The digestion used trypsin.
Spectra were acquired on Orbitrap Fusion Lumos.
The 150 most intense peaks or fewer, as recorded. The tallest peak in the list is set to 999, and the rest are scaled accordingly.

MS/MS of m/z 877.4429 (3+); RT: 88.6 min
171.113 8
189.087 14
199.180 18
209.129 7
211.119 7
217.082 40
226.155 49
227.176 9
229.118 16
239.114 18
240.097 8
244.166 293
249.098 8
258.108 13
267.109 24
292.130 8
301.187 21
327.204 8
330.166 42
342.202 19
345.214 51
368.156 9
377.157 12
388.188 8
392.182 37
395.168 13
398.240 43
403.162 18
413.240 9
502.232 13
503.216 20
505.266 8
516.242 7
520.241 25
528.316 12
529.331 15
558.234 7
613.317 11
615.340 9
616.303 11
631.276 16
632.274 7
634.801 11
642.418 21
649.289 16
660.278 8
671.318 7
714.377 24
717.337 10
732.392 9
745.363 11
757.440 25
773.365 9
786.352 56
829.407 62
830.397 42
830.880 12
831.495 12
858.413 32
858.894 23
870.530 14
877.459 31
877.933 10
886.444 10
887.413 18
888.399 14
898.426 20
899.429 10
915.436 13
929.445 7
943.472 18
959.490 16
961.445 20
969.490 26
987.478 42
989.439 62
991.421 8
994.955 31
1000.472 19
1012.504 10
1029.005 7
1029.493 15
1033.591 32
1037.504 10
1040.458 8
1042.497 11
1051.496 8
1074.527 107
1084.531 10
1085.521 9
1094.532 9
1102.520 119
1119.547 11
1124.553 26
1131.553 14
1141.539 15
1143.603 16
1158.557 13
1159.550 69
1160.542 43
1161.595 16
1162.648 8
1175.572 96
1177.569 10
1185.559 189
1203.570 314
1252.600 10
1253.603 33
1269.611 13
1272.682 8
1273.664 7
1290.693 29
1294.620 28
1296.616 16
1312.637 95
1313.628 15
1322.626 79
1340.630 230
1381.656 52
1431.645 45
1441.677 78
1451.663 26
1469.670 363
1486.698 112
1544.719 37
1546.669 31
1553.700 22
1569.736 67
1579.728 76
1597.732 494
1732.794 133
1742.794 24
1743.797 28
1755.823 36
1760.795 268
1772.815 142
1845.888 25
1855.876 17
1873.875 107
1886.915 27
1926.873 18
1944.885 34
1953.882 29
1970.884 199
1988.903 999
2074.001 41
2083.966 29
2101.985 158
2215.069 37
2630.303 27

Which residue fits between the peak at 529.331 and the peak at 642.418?
The gap comes to 113.087. The residue that fits is leucine or isoleucine (L/I), residue mass 113.084.

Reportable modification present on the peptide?
Yes, list carbamidomethylation on C8.

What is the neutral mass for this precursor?
In daltons, 2629.307, from (m/z − 1.00728) × 3.

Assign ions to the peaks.
a2+ = 189.087, int. LI-CO = 199.180, int. TH-CO = 211.119, b2+ = 217.082, y2-H2O+ = 226.155, int. LI = 227.176, int. DL = 229.118, int. TH = 239.114, int. EQ-H2O = 240.097, y2+ = 244.166, int. HE-H2O = 249.098, int. EQ = 258.108, int. HE = 267.109, int. QY = 292.130, y3-H2O+ = 327.204, b3+ = 330.166, int. DLI = 342.202, y3+ = 345.214, int. THE = 368.156, int. HEQ-H2O = 377.157, int. YLD = 392.182, int. HEQ = 395.168, y4-H2O+ = 398.240, int. DLLA = 413.240, int. YLDL = 505.266, int. QYLD = 520.241, y5+ = 529.331, int. HEQY = 558.234, y6+ = 642.418, b6+ = 714.377, y7+ = 757.440, b7+ = 829.407, y8+ = 870.530, a8+ = 961.445, b8+ = 989.439, b16++ = 994.955, y9+ = 1033.591, b17-H2O++ = 1042.497, b17++ = 1051.496, a9+ = 1074.527, y18++ = 1094.532, b9+ = 1102.520, a10+ = 1175.572, b10-H2O+ = 1185.559, b10+ = 1203.570, y11-H2O+ = 1272.682, y11-NH3+ = 1273.664, y11+ = 1290.693, a11+ = 1312.637, b11-H2O+ = 1322.626, b11+ = 1340.630, a12+ = 1441.677, b12-H2O+ = 1451.663, b12+ = 1469.670, a13+ = 1569.736, b13-H2O+ = 1579.728, b13+ = 1597.732, a14+ = 1732.794, b14-H2O+ = 1742.794, b14-H2O+ iso1 = 1743.797, b14+ = 1760.795, a15+ = 1845.888, b15-H2O+ = 1855.876, b15+ = 1873.875, b16-H2O+ = 1970.884, b16+ = 1988.903, a17+ = 2074.001, b17-H2O+ = 2083.966, b17+ = 2101.985, b18+ = 2215.069, precursor+ = 2630.303

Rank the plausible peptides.
TDLIDRDC(cam)LTHEQYLDLLATPK
Certainty: 99%

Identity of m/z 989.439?
Identity of m/z 989.439: b8+ - the first 8 residues (TDLIDRDC), charge 1+.

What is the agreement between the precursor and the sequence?
m/z calculated: 877.4425. Resulting error: +0.4 ppm.

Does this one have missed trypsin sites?
1 left uncut: after R6.

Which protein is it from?
Uncharacterized protein (g.23425, A0A1B6G8Q9, Cuerna arida), residues 72 to 93.